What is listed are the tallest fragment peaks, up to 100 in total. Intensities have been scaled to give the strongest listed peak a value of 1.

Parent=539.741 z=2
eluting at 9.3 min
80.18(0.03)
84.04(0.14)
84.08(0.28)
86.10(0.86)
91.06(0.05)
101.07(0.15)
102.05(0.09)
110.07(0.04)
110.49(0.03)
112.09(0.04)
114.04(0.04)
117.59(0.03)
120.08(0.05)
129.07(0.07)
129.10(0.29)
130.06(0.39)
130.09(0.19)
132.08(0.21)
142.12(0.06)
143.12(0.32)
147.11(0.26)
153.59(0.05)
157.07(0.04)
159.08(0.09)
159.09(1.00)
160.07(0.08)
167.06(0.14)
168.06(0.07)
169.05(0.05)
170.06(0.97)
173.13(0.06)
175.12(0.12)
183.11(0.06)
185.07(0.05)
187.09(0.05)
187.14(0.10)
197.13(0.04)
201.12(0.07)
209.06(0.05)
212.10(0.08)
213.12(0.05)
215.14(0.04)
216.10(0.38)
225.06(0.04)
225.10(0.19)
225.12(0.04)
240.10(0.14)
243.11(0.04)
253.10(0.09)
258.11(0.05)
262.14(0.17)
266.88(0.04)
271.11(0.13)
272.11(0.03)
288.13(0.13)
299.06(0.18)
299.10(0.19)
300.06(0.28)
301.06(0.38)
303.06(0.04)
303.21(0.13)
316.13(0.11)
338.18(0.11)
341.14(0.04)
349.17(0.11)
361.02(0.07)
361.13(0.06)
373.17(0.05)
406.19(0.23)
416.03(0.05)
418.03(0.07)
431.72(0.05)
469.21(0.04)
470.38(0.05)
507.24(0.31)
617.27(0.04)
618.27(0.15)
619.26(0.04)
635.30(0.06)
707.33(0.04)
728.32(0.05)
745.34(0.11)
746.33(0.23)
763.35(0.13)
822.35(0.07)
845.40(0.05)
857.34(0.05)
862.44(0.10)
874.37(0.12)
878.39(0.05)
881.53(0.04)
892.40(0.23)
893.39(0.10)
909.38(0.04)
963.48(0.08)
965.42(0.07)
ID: WEQQTGSDK
Probability correct: 0.99
Modifications: none; Monoisotopic mass: 1077.4727 Da; Explained intensity: 35%; Taxon: Nitrospira moscoviensis; Observed mass: 1077.467 Da; Order taken from the database: none
Identified fragments:
- y1+ +K, 147.11
- y2+ +D, 262.14
- y3+ +S, 349.17
- y4+ +G, 406.19
- y5+ +T, 507.24
- y6+ +Q, 635.30
- y7+ +Q, 763.35
- y8+ +E, 892.40
- b2+ +WE, 316.13
- y1-H2O+, 129.10
- y1-NH3+, 130.09
- y6-NH3+, 618.27
- y7-H2O+, 745.34
- y7-NH3+, 746.33
- y7-H2O++, 373.17
- a2+, 288.13
- int. TGSD, 361.13
- immonium E-H2O, 84.04
- immonium K-NH3, 84.08
- immonium Q, 101.07
- immonium E, 102.05
- immonium W, 159.09

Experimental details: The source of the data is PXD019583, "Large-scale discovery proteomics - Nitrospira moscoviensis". The sample was obtained from Nitrospira moscoviensis. Conditions of this sample: run type: fraction series; strain: M-1; genome: NZ_CP011801.1; material: cells; medium: NOB mineral salts medium with nitrite; setting: membrane bioreactor, steady state; extract: soluble protein fraction, high pH reversed-phase fractionated; fraction: high pH fraction 1. Proteins were digested with trypsin. Spectra from Q Exactive.